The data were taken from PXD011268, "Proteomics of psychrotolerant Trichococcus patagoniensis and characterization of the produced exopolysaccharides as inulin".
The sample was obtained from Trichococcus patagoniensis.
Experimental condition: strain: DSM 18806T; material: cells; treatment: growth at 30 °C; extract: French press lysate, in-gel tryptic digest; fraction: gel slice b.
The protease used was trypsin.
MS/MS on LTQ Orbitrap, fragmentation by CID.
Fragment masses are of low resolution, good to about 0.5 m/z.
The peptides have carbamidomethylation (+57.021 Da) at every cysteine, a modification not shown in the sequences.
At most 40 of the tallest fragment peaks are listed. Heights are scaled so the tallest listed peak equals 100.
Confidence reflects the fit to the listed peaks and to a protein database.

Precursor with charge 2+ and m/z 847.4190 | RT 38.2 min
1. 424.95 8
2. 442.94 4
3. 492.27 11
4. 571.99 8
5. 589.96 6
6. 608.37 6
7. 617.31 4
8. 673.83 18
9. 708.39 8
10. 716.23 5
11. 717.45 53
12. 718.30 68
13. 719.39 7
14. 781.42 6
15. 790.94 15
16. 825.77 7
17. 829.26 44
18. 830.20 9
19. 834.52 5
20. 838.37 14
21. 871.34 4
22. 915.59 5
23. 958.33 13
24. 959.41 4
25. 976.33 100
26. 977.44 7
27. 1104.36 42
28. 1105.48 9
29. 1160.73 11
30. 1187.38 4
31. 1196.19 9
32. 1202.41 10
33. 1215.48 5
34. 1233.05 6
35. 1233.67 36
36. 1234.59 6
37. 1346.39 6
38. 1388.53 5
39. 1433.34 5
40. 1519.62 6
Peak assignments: 492.27 (y3 +WMR), 976.33 (y7), 1104.36 (y8 +K), 1233.67 (y9 +E), 617.31 (y9++), 1346.39 (y10 +I), 673.83 (y10++), 717.45 (y11++ +S), 790.94 (y12++ +F), 1202.41 (b10), 1388.53 (b11 +W), 1519.62 (b12 +M), 1215.48 (y9-H2O), 608.37 (y9-H2O++), 708.39 (y11-H2O++), 571.99 (b5-H2O), 829.26 (b7-H2O), 718.30 (y5 or b6), 958.33 (b8-H2O or y7-H2O), 838.37 (p-H2O++), 830.20 (b7-H2O M+1), 977.44 (y7 M+1), 1105.48 (y8 M+1), 1234.59 (y9 M+1)
Rank 1: LFSIEKEEPEWMR, 99%
Chemical formula: C77H116N18O23S
Monoisotopic mass: 1692.8181 Da
Share of listed intensity explained: 84%
Backbone bonds with an ion: 9 of 12
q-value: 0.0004
Stretches of unproven order: E7-E10